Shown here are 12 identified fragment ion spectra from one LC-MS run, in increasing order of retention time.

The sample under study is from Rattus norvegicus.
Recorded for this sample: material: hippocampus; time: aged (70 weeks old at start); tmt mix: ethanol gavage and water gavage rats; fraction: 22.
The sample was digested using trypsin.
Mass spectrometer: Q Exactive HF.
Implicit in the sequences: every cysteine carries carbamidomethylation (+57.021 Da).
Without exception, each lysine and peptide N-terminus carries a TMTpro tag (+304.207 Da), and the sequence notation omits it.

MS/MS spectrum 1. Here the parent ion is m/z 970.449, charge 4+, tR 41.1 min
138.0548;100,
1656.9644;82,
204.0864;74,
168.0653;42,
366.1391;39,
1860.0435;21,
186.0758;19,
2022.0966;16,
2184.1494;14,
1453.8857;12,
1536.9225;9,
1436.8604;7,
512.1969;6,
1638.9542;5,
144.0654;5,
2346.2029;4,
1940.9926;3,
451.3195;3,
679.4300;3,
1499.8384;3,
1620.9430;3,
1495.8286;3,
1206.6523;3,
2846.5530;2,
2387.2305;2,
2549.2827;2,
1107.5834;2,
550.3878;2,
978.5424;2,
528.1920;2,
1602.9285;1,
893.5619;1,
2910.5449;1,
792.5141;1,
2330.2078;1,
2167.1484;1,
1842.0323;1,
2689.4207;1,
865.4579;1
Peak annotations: 451.32 is y1, 550.39 is y2, 679.43 is y3, 792.51 is y4, 893.56 is y5, 138.05 is ox HexNAc fragment, 144.07 is ox HexNAc fragment, 168.07 is ox HexNAc-2H2O, 186.08 is ox HexNAc-H2O, 204.09 is ox HexNAc, 366.14 is ox HexHexNAc, 512.20 is ox HexHexNAcFuc, 528.19 is ox Hex2HexNAc, 1453.89 is Y0, 1656.96 is Y1, 1860.04 is Y2, 2022.10 is Y3, 2184.15 is Y4, 2346.20 is Y5
Peptide: ANATIEVK carrying about 2425 Da of N-glycan of unsettled composition (0.90)

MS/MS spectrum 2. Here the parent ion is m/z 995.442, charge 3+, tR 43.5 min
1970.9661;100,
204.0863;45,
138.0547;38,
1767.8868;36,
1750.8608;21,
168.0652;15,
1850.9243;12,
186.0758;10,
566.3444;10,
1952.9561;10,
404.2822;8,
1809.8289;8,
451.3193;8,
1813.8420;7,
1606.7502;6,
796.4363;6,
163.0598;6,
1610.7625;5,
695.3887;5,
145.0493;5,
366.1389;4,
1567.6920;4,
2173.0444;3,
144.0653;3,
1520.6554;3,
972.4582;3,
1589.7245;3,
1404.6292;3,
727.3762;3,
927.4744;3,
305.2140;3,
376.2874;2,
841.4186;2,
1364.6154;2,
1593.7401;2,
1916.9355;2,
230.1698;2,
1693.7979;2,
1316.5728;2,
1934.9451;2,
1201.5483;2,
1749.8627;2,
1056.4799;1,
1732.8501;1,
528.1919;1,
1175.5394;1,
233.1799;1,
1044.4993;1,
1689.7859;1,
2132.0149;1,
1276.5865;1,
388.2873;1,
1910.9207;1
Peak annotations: 451.32 is y1, 566.34 is y2, 695.39 is y3, 796.44 is y4, 927.47 is y5, 1201.55 is y7, 1364.62 is y8, 404.28 is b1, 727.38 is b3, 841.42 is b4, 972.46 is b5, 1056.48 is b6-NH3, 376.29 is a1, 138.05 is ox HexNAc fragment, 144.07 is ox HexNAc fragment, 168.07 is ox HexNAc-2H2O, 186.08 is ox HexNAc-H2O, 204.09 is ox HexNAc, 366.14 is ox HexHexNAc, 528.19 is ox Hex2HexNAc, 1767.89 is Y0, 1970.97 is Y1, 305.21 is whole tag
Peptide: VYCN[Glycan:HexNAc2Hex5]MTEDK (0.90)
Share of listed intensity explained: 72%

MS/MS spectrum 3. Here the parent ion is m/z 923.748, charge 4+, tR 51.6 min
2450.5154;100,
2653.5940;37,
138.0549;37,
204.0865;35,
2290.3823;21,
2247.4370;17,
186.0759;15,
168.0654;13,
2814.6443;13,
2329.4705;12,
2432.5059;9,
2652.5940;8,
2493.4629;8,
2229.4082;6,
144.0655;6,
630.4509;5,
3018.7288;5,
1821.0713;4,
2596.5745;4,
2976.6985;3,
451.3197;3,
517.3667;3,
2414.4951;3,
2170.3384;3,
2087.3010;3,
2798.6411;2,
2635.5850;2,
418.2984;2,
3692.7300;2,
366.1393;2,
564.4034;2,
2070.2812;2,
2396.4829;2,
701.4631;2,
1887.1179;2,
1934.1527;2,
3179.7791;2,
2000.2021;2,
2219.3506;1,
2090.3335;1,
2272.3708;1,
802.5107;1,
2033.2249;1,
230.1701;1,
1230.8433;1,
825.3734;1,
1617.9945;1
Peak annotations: 451.32 is y1, 564.40 is y2, 701.46 is y3, 802.51 is y4, 1617.99 is y9, 418.30 is b1, 517.37 is b2, 630.45 is b3, 1230.84 is b6, 138.05 is ox HexNAc fragment, 144.07 is ox HexNAc fragment, 168.07 is ox HexNAc-2H2O, 186.08 is ox HexNAc-H2O, 204.09 is ox HexNAc, 366.14 is ox HexHexNAc, 2247.44 is Y0, 2450.52 is Y1, 2596.57 is Y1+Fuc, 2653.59 is Y2
Peptide: LVLPAKN[Glycan:HexNAc4Hex3Fuc1]TTHLK (0.90)
Share of listed intensity explained: 70%

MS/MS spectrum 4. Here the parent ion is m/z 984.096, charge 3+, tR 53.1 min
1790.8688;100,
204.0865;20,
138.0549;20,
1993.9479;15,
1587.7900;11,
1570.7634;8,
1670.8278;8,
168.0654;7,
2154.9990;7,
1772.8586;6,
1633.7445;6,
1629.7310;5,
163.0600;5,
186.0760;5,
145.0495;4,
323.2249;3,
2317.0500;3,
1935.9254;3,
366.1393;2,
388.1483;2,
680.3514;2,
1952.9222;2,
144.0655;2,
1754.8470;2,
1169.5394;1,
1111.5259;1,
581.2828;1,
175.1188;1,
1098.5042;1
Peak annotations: 175.12 is y1, 581.28 is y4, 680.35 is y5, 1098.50 is y9, 1169.54 is y10, 138.05 is ox HexNAc fragment, 144.07 is ox HexNAc fragment, 168.07 is ox HexNAc-2H2O, 186.08 is ox HexNAc-H2O, 204.09 is ox HexNAc, 366.14 is ox HexHexNAc, 1587.79 is Y0, 1790.87 is Y1, 1993.95 is Y2
Peptide: NATGMEVGWYR, glycosylated (about 1362 Da of glycan, composition uncertain) (0.90)

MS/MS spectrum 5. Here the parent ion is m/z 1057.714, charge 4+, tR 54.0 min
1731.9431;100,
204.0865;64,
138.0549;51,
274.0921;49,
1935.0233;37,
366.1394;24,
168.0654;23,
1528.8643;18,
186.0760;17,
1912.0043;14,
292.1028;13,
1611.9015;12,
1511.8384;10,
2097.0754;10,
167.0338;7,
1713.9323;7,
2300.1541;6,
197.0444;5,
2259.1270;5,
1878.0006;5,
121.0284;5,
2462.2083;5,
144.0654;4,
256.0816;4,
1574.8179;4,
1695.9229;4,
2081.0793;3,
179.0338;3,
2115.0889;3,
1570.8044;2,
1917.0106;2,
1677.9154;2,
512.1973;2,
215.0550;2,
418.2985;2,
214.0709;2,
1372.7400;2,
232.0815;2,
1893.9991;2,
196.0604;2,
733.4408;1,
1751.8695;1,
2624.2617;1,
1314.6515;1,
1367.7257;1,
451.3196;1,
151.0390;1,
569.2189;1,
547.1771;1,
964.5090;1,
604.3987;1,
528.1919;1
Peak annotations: 451.32 is y1, 418.30 is b1, 604.40 is b3, 733.44 is b4, 964.51 is b6, 138.05 is ox HexNAc fragment, 144.07 is ox HexNAc fragment, 168.07 is ox HexNAc-2H2O, 186.08 is ox HexNAc-H2O, 204.09 is ox HexNAc, 274.09 is ox NeuAc-H2O, 292.10 is ox NeuAc, 366.14 is ox HexHexNAc, 528.19 is ox Hex2HexNAc, 1528.86 is Y0, 1731.94 is Y1, 1935.02 is Y2, 2097.08 is Y3, 2259.13 is Y4
Peptide: LSVECANK, glycosylated (about 2699 Da of glycan, composition uncertain) (0.90)

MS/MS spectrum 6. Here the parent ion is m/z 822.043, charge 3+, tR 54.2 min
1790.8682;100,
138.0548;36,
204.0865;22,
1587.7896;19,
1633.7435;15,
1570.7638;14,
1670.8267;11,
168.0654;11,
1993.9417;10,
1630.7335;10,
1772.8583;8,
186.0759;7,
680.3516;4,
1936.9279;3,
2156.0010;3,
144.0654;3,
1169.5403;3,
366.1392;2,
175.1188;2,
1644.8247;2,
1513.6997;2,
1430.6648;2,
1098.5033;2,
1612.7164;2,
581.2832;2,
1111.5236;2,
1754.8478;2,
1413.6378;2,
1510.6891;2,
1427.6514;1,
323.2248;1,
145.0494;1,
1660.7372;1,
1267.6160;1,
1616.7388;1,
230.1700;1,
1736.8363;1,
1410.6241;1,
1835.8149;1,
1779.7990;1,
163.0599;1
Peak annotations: 175.12 is y1, 581.28 is y4, 680.35 is y5, 1098.50 is y9, 1169.54 is y10, 138.05 is ox HexNAc fragment, 144.07 is ox HexNAc fragment, 168.07 is ox HexNAc-2H2O, 186.08 is ox HexNAc-H2O, 204.09 is ox HexNAc, 366.14 is ox HexHexNAc, 1587.79 is Y0, 1790.87 is Y1, 1936.93 is Y1+Fuc, 1993.94 is Y2, 2156.00 is Y3
Peptide: N[Glycan:HexNAc2Hex2Fuc1]ATGMEVGWYR (0.90)
Share of listed intensity explained: 72%

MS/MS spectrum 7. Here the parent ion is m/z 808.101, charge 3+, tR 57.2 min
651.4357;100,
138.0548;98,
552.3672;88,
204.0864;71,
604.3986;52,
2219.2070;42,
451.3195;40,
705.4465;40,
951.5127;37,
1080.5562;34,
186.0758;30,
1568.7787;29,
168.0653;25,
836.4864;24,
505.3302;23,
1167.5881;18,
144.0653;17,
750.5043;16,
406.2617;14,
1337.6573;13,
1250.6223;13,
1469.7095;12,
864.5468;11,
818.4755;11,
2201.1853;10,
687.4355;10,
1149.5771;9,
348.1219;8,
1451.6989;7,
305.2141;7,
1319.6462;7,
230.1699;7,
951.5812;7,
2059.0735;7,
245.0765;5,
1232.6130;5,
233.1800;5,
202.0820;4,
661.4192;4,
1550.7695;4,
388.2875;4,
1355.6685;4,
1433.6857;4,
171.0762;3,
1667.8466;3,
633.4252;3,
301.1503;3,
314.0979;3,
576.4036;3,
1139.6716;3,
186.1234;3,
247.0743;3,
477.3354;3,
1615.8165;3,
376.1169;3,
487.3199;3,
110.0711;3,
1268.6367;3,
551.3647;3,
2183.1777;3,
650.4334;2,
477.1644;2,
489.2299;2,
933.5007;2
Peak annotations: 451.32 is y1, 552.37 is y2, 651.44 is y3, 750.50 is y4, 864.55 is y5, 951.58 is y6, 1615.82 is y12, 406.26 is b1, 505.33 is b2, 604.40 is b3, 705.45 is b4, 836.49 is b5, 951.51 is b6, 1080.56 is b7, 1167.59 is b8, 1268.64 is b9, 1355.67 is b10, 1469.71 is b11, 1568.78 is b12, 1667.85 is b13, 633.43 is y3-H2O, 487.32 is b2-H2O, 687.44 is b4-H2O, 818.48 is b5-H2O, 933.50 is b6-H2O, 1149.58 is b8-H2O, 1250.62 is b9-H2O, 1337.66 is b10-H2O, 1451.70 is b11-H2O, 1550.77 is b12-H2O, 477.34 is a2, 576.40 is a3, 138.05 is ox HexNAc fragment, 144.07 is ox HexNAc fragment, 168.07 is ox HexNAc-2H2O, 186.08 is ox HexNAc-H2O, 204.09 is ox HexNAc, 2219.21 is Y0, 202.08 is internal-SN, 245.08 is internal-DE, 247.07 is internal-MD, 301.15 is internal-SNV, 348.12 is internal-TMD, 376.12 is internal-MDE, 477.16 is internal-TMDE, 305.21 is whole tag
Peptide: TVVTMDESTSNVVTK + O-linked sugar of composition HexNAc1 (+203.079 Da) (site open) (0.90)

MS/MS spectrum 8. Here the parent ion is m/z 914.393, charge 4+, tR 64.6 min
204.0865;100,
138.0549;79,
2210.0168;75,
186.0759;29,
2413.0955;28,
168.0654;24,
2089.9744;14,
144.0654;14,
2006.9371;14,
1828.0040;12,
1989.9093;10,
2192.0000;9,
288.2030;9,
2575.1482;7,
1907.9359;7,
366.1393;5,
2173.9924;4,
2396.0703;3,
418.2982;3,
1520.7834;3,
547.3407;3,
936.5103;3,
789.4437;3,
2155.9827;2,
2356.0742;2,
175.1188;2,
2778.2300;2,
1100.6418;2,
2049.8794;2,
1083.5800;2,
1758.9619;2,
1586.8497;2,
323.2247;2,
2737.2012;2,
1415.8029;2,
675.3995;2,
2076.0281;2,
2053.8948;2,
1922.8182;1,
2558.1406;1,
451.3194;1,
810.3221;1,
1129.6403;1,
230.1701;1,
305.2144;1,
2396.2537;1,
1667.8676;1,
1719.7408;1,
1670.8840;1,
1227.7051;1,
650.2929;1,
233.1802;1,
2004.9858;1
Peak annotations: 175.12 is y1, 288.20 is y2, 650.29 is y5, 810.32 is y6, 418.30 is b1, 547.34 is b2, 675.40 is b3, 789.44 is b4, 936.51 is b5, 1083.58 is b6, 1719.74 is b11, 138.05 is ox HexNAc fragment, 144.07 is ox HexNAc fragment, 168.07 is ox HexNAc-2H2O, 186.08 is ox HexNAc-H2O, 204.09 is ox HexNAc, 366.14 is ox HexHexNAc, 2006.94 is Y0, 2210.02 is Y1, 2356.07 is Y1+Fuc, 2413.10 is Y2, 2575.15 is Y3, 2737.20 is Y4, 305.21 is whole tag
Peptide: LEQNFFN[Glycan:HexNAc5Hex3Fuc1]CSCDIR (0.90)
Share of listed intensity explained: 81%

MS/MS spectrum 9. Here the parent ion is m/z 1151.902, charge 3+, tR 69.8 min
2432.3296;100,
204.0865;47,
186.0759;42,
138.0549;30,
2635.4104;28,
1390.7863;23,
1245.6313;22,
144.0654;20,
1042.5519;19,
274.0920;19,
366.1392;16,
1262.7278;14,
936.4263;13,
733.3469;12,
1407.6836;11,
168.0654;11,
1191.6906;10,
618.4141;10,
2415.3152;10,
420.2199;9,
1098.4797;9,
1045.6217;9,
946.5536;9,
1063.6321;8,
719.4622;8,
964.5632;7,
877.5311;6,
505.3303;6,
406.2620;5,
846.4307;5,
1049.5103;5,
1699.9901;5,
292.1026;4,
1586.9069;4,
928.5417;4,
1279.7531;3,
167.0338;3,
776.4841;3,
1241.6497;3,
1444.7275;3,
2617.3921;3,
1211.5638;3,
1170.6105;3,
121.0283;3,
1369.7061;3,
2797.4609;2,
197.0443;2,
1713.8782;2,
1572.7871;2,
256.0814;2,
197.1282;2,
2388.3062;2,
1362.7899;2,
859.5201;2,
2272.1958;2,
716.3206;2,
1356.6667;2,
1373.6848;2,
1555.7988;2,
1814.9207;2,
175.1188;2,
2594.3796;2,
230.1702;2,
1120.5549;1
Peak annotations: 175.12 is y1, 420.22 is y4, 733.35 is y7, 846.43 is y8, 1042.55 is y10, 1170.61 is y11, 1241.65 is y12, 1369.71 is y13, 1555.80 is y15, 1713.88 is y17, 1814.92 is y18, 406.26 is b1, 505.33 is b2, 618.41 is b3, 719.46 is b4, 776.48 is b5, 877.53 is b6, 964.56 is b7, 1063.63 is b8, 1191.69 is b9, 1262.73 is b10, 1390.79 is b11, 1586.91 is b13, 1699.99 is b14, 716.32 is y7-NH3, 859.52 is b6-H2O, 946.55 is b7-H2O, 1045.62 is b8-H2O, 1362.79 is a11, 138.05 is ox HexNAc fragment, 144.07 is ox HexNAc fragment, 168.07 is ox HexNAc-2H2O, 186.08 is ox HexNAc-H2O, 204.09 is ox HexNAc, 274.09 is ox NeuAc-H2O, 292.10 is ox NeuAc, 366.14 is ox HexHexNAc, 2432.33 is Y0, 2635.41 is Y1, 197.13 is internal-PV
Peptide: TVLTGTSVQAQPVLPTDSASR, carrying O-linked sugar of composition HexNAc2Hex2NeuAc1 (+1021.360 Da) at an undetermined site (0.90)

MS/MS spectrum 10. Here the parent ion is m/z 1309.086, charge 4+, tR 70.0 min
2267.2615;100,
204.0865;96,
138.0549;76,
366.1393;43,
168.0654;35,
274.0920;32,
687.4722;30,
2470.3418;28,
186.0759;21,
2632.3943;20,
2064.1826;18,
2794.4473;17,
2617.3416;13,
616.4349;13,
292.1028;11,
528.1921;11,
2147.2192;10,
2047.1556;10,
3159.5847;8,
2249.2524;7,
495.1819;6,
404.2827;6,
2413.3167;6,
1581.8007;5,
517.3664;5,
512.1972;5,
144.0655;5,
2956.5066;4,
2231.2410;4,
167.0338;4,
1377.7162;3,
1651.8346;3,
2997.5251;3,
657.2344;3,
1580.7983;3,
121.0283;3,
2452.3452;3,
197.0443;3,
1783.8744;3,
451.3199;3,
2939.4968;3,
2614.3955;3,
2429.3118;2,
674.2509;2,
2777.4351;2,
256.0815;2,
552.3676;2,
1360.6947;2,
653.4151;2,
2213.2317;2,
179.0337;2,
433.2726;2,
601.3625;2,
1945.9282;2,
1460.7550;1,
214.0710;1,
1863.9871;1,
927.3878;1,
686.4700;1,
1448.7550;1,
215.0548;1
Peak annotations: 451.32 is y1, 552.37 is y2, 653.42 is y3, 1377.72 is y10, 1448.76 is y11, 404.28 is b1, 517.37 is b2, 616.43 is b3, 687.47 is b4, 1360.69 is y10-NH3, 138.05 is ox HexNAc fragment, 144.07 is ox HexNAc fragment, 168.07 is ox HexNAc-2H2O, 186.08 is ox HexNAc-H2O, 204.09 is ox HexNAc, 274.09 is ox NeuAc-H2O, 292.10 is ox NeuAc, 366.14 is ox HexHexNAc, 512.20 is ox HexHexNAcFuc, 528.19 is ox Hex2HexNAc, 657.23 is ox HexHexNAcNeuAc, 2064.18 is Y0, 2267.26 is Y1, 2413.32 is Y1+Fuc, 2470.34 is Y2, 2632.39 is Y3, 2794.45 is Y4, 2956.51 is Y5
Peptide: VLVAPPSEEAN[Glycan:HexNAc5Hex7Fuc1NeuAc3]TTK (0.90)
Share of listed intensity explained: 83%

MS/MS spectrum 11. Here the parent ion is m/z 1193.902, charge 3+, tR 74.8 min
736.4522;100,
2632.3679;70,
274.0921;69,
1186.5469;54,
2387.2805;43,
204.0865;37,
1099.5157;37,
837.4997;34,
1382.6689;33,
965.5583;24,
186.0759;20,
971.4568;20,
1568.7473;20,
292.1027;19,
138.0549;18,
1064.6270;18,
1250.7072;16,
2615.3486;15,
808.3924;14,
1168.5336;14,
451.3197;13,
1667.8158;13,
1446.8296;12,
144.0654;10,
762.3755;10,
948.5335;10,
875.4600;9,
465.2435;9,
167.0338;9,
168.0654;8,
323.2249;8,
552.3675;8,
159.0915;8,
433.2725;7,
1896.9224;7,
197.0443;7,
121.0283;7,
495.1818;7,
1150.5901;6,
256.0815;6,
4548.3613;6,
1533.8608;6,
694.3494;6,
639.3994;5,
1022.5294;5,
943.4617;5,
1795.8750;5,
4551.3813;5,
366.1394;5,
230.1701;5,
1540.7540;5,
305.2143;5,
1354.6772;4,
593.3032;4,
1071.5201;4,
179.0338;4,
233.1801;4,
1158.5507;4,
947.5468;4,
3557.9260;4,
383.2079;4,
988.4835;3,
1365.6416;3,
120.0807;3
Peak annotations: 451.32 is y1, 552.37 is y2, 639.40 is y3, 736.45 is y4, 837.50 is y5, 965.56 is y6, 1064.63 is y7, 1250.71 is y8, 1446.83 is y10, 1533.86 is y11, 433.27 is b1, 593.30 is b2, 694.35 is b3, 808.39 is b4, 971.46 is b5, 1099.52 is b6, 1186.55 is b7, 1382.67 is b9, 1568.75 is b10, 1667.82 is b11, 1795.88 is b12, 1896.92 is b13, 947.55 is y6-H2O, 948.53 is y6-NH3, 1168.53 is b7-H2O, 1365.64 is b9-NH3, 943.46 is a5, 1071.52 is a6, 1158.55 is a7, 1354.68 is a9, 1540.75 is a10, 138.05 is ox HexNAc fragment, 144.07 is ox HexNAc fragment, 168.07 is ox HexNAc-2H2O, 186.08 is ox HexNAc-H2O, 204.09 is ox HexNAc, 274.09 is ox NeuAc-H2O, 292.10 is ox NeuAc, 366.14 is ox HexHexNAc, 2632.37 is Y0, 383.21 is internal-PVW, 159.09 is imm. W, 305.21 is whole tag
Peptide: QCTNYQSPVWVQTPSTK with O-linked sugar of composition HexNAc1Hex1NeuAc2 (+947.323 Da) (unlocalised) (0.90)

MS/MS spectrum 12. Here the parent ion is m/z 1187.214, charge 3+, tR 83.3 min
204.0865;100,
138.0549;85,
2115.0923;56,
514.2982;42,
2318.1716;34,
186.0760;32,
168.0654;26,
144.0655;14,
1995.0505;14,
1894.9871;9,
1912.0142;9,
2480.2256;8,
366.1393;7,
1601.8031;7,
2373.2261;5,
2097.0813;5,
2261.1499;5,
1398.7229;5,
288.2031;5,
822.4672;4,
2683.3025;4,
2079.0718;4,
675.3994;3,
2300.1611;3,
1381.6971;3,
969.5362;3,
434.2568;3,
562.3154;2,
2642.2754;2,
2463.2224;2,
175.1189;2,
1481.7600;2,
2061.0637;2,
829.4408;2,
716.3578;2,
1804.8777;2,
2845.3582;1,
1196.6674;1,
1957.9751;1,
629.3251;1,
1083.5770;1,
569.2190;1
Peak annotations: 175.12 is y1, 288.20 is y2, 514.30 is y4, 629.33 is y5, 716.36 is y6, 829.44 is y7, 434.26 is b1, 562.32 is b2, 675.40 is b3, 822.47 is b4, 969.54 is b5, 1083.58 is b6, 1196.67 is b7, 1398.72 is b9, 1381.70 is b9-NH3, 138.05 is ox HexNAc fragment, 144.07 is ox HexNAc fragment, 168.07 is ox HexNAc-2H2O, 186.08 is ox HexNAc-H2O, 204.09 is ox HexNAc, 366.14 is ox HexHexNAc, 1912.01 is Y0, 2115.09 is Y1, 2261.15 is Y1+Fuc, 2318.17 is Y2, 2480.23 is Y3, 2642.28 is Y4
Peptide: EQLFFN[Glycan:HexNAc5Hex3Fuc1]LSDPELR (0.90)
Share of listed intensity explained: 88%